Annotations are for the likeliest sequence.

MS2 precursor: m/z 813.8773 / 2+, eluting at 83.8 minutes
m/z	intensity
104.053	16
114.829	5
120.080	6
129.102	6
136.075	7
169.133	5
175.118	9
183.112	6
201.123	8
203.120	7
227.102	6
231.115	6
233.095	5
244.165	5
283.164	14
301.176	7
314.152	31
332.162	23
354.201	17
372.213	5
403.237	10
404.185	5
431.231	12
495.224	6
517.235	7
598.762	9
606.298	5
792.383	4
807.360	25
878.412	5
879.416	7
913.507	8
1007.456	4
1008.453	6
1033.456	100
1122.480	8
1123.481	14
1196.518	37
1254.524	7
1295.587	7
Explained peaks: 104.053 is imm M, 120.080 is imm F, 136.075 is imm Y, 175.118 is y1, 183.112 is b2-H2O, 201.123 is b2, 203.120 is int(MV-CO), 227.102 is int(PE), 231.115 is int(MV), 233.095 is int(TM), 314.152 is b3-H2O, 332.162 is b3, 403.237 is a4, 404.185 is y6 2+, 431.231 is b4, 495.224 is int(TMVY), 517.235 is y8 2+, 598.762 is y9 2+, 807.360 is y6, 1033.456 is y8, 1196.518 is y9, 1295.587 is y10
Rank 1: VTMVYPEPFC[Carbamidomethyl]MPR (0.99)
Precursor error: -0.2 ppm
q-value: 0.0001

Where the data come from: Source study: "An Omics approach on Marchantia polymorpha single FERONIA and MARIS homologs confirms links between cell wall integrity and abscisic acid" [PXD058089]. Sample: Marchantia polymorpha. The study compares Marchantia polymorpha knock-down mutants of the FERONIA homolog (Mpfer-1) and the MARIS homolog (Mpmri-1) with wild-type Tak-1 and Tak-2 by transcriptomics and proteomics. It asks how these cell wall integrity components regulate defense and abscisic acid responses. The sample: run type: fraction series; material: thallus with rhizoids; pooled conditions: Tak-1, Tak-2, Mpfer-1, Mpmri-1; extract: strong cation exchange fractionation; fraction: SCX fraction 7. The digestion used trypsin. The mass spectrometer used was Q Exactive Plus, with HCD as the fragmentation method.